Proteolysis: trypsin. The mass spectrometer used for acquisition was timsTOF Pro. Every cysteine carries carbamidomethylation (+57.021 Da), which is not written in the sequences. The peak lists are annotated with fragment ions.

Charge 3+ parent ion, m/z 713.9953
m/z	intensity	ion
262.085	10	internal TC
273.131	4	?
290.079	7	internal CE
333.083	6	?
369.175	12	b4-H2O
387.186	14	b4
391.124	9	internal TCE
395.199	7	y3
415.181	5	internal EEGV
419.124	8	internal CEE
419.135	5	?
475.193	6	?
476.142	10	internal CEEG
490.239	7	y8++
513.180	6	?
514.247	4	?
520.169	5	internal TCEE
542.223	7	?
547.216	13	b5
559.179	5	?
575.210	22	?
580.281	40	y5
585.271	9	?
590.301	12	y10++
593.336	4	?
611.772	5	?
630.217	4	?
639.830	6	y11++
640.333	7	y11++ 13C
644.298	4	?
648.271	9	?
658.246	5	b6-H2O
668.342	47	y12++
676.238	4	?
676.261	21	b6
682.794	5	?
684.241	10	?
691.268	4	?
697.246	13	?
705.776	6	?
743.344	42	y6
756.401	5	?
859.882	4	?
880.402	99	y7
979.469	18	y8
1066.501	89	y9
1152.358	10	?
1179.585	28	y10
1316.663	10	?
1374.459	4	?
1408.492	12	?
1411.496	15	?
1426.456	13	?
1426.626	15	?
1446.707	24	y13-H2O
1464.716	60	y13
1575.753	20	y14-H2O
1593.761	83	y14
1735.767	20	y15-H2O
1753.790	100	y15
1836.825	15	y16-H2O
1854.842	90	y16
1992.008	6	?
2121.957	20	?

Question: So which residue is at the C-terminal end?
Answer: Arginine, i.e. R.

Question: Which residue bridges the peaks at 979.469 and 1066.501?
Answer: The peaks are 87.032 apart, matching serine (S) with residue mass 87.032.

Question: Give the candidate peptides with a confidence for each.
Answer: GDITCEEGVISVHYANYGR, 0.99

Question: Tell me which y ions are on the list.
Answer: y3, y5, y6, y7, y8, y9, y10, y11, y12, y13, y14, y15 and y16.

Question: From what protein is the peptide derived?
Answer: Rhamnose-binding lectin-like (LOC113040882, A0A6P6J3Y0, Carassius auratus), residues 141 to 159 (not unique: other genes encoding it, 1).

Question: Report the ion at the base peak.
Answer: For m/z 1753.790, the assignment is y15: the last 15 residues (CEEGVISVHYANYGR), charge 1+.